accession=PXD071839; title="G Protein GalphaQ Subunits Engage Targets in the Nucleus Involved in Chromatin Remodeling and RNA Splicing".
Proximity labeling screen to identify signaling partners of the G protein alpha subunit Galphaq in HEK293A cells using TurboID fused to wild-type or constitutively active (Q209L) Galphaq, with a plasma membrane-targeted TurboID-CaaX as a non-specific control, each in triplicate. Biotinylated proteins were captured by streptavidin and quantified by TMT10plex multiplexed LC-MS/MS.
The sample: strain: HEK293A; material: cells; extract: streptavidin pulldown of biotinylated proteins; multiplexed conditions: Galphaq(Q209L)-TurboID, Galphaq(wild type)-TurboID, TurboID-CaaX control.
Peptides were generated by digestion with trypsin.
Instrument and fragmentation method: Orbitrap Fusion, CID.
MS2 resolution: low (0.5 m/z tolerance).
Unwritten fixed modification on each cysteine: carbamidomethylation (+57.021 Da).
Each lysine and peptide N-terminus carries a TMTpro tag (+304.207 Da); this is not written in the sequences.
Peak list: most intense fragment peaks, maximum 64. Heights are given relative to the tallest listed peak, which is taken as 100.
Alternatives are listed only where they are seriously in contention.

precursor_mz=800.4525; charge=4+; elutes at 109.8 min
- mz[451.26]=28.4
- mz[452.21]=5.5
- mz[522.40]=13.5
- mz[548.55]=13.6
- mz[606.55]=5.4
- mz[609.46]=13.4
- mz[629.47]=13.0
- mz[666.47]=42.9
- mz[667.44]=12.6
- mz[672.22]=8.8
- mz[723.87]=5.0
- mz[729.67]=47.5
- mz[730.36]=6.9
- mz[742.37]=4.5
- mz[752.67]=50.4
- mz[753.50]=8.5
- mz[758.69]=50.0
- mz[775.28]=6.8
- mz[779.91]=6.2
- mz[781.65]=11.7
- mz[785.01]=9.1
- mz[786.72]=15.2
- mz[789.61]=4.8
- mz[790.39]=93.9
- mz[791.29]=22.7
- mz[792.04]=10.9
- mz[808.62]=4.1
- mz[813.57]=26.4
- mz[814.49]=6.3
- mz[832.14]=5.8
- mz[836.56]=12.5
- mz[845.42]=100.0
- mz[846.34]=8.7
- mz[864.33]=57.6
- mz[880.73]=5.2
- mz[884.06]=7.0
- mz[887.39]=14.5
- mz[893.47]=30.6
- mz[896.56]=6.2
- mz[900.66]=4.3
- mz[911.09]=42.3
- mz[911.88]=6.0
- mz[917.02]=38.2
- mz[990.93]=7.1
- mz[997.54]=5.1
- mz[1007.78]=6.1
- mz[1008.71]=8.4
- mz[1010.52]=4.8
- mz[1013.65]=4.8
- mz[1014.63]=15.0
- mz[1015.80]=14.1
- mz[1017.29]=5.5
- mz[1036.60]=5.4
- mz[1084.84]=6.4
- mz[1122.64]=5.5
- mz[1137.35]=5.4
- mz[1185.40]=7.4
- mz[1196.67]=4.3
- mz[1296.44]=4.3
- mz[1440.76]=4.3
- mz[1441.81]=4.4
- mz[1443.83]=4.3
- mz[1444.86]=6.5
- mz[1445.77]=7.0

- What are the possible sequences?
  KEDDDKELQTASIFGSAK
Estimated confidence: confident, 99%
Close rivals: none

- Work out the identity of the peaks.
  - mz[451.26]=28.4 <y1>
- mz[452.21]=5.5 <y1 isotope>
- mz[522.40]=13.5 <y2>
- mz[548.55]=13.6 <none>
- mz[606.55]=5.4 <b5++>
- mz[609.46]=13.4 <y3>
- mz[629.47]=13.0 <none>
- mz[666.47]=42.9 <y4>
- mz[667.44]=12.6 <y4 isotope>
- mz[672.22]=8.8 <b9+++>
- mz[723.87]=5.0 <none>
- mz[729.67]=47.5 <b11+++>
- mz[730.36]=6.9 <none>
- mz[742.37]=4.5 <none>
- mz[752.67]=50.4 <none>
- mz[753.50]=8.5 <none>
- mz[758.69]=50.0 <b12+++>
- mz[775.28]=6.8 <none>
- mz[779.91]=6.2 <none>
- mz[781.65]=11.7 <none>
- mz[785.01]=9.1 <none>
- mz[786.72]=15.2 <none>
- mz[789.61]=4.8 <none>
- mz[790.39]=93.9 <none>
- mz[791.29]=22.7 <none>
- mz[792.04]=10.9 <none>
- mz[808.62]=4.1 <none>
- mz[813.57]=26.4 <y5>
- mz[814.49]=6.3 <y5 isotope>
- mz[832.14]=5.8 <none>
- mz[836.56]=12.5 <none>
- mz[845.42]=100.0 <b14+++>
- mz[846.34]=8.7 <none>
- mz[864.33]=57.6 <b15+++>
- mz[880.73]=5.2 <none>
- mz[884.06]=7.0 <none>
- mz[887.39]=14.5 <b7++ or b16-H2O+++>
- mz[893.47]=30.6 <b16+++>
- mz[896.56]=6.2 <none>
- mz[900.66]=4.3 <none>
- mz[911.09]=42.3 <none>
- mz[911.88]=6.0 <none>
- mz[917.02]=38.2 <b17+++>
- mz[990.93]=7.1 <none>
- mz[997.54]=5.1 <none>
- mz[1007.78]=6.1 <b9++>
- mz[1008.71]=8.4 <none>
- mz[1010.52]=4.8 <none>
- mz[1013.65]=4.8 <y7>
- mz[1014.63]=15.0 <none>
- mz[1015.80]=14.1 <none>
- mz[1017.29]=5.5 <none>
- mz[1036.60]=5.4 <none>
- mz[1084.84]=6.4 <none>
- mz[1122.64]=5.5 <none>
- mz[1137.35]=5.4 <b12++>
- mz[1185.40]=7.4 <none>
- mz[1196.67]=4.3 <none>
- mz[1296.44]=4.3 <none>
- mz[1440.76]=4.3 <none>
- mz[1441.81]=4.4 <none>
- mz[1443.83]=4.3 <none>
- mz[1444.86]=6.5 <none>
- mz[1445.77]=7.0 <none>